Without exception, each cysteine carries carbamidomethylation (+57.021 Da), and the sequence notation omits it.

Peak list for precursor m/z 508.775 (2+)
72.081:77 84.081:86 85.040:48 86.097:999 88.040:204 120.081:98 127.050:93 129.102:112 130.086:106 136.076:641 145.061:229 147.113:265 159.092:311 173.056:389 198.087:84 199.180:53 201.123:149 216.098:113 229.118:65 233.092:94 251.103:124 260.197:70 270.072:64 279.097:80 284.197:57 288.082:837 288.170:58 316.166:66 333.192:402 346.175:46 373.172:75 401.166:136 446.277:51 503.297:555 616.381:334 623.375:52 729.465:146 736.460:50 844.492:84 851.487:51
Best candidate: DGDLIGLWK, 99%
Mods: none; Calculated mass: 1015.5338 Da; Share of listed intensity explained: 76%; Protein: NTR domain-containing protein (PLOB_00000669, A0ABN8N6Q1); Protein positions: 1676-1684; Organism: Porites lobata; Measured neutral mass: 1015.535 Da; Residues the ladder does not order: D1-G2
Annotated peaks:
84.081: immonium K-NH3
86.097: immonium L/I
88.040: a1
129.102: y1-H2O
130.086: y1-NH3
145.061: a2
147.113: y1
159.092: immonium W
173.056: b2
201.123: int. DL-CO
229.118: int. DL
270.072: b3-H2O
284.197: int. LIG
288.082: b3
316.166: y2-NH3
333.192: y2
373.172: a4
401.166: b4
446.277: y3
503.297: y4
616.381: y5
729.465: y6
844.492: y7

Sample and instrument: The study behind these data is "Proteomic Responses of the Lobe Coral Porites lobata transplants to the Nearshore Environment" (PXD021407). Sample origin: Porites lobata. Conditions of this sample: material: coral fragment; extract: host S9 post-mitochondrial protein fraction, tryptic digest. Digested with trypsin. Acquisition: HCD on Q Exactive.